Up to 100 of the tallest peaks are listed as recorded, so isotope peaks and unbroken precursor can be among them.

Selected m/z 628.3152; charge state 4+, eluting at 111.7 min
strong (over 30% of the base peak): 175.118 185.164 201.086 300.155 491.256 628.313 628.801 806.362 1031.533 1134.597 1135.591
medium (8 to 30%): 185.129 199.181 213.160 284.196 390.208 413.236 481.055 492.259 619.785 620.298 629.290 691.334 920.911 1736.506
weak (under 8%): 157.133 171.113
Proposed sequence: VLAEVAPTSEEVSHGVVDAETQSR
Est. probability: 90%
Elemental formula: C105H172N30O41
Matched intensity: 54%
Bonds covered: 9 of 23
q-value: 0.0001
Species: Pseudomonas aeruginosa
Order taken from the database: V1-L2, V5-V17, Q22-S23
Explained peaks:
int LA-CO: 157.13
int VA: 171.11
y1: 175.12
int LA: 185.13
a2: 185.16
int AE: 201.09
b2: 213.16
b3: 284.20
int AEV: 300.16
y3: 390.21
b4: 413.24
y4: 491.26
y4 iso1: 492.26
y5: 620.30
precursor^4+: 628.31
y6: 691.33
y7: 806.36

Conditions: Sample origin: Pseudomonas aeruginosa PAO1. Experimental condition: material: cells; medium: M9 minimal medium; time: 16 h (mid-log phase). Proteins were cut into peptides with trypsin. The data come from Q Exactive.